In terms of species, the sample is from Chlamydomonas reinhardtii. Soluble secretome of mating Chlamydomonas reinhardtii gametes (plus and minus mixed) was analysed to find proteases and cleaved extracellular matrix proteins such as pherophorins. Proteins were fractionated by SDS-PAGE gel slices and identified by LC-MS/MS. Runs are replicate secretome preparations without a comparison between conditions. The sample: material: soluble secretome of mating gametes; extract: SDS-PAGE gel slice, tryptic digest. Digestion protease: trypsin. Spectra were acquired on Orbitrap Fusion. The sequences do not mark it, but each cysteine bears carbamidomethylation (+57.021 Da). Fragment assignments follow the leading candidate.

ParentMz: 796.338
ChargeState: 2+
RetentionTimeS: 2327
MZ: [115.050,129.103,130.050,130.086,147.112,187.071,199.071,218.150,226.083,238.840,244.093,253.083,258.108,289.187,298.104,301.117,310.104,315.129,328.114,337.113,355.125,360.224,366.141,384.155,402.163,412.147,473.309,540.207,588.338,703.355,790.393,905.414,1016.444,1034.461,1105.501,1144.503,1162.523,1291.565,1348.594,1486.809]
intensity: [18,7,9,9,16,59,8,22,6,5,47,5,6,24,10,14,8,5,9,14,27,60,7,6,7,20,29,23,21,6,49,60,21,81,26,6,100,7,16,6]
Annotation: 147.112 is y1+ +K, 218.150 is y2+ +A, 289.187 is y3+ +A, 360.224 is y4+ +A, 473.309 is y5+ +I, 588.338 is y6+ +D, 703.355 is y7+ +D, 790.393 is y8+ +S, 905.414 is y9+ +D, 1034.461 is y10+ +E, 1105.501 is y11+ +A, 1162.523 is y12+ +G, 1291.565 is y13+ +E, 1348.594 is y14+ +G, 115.050 is b2+ +GG, 244.093 is b3+ +E, 301.117 is b4+ +G, 129.103 is y1-H2O+, 130.086 is y1-NH3+, 1016.444 is y10-H2O+, 1144.503 is y12-H2O+, 226.083 is b3-H2O+, 412.147 is b5-H2O+, 540.207 is b7-H2O+, 187.071 is internal-GE, 258.108 is internal-EGA, 315.129 is internal-GEGA
Peptide call: GGEGEGAEDSDDIAAAK (firm)
Modified residues: none | Chemical formula: C62H98N18O31 | Monoisotopic mass: 1590.6645 Da | Backbone bonds with an ion: 15 of 16 | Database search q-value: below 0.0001 | Measured neutral mass: 1590.661 Da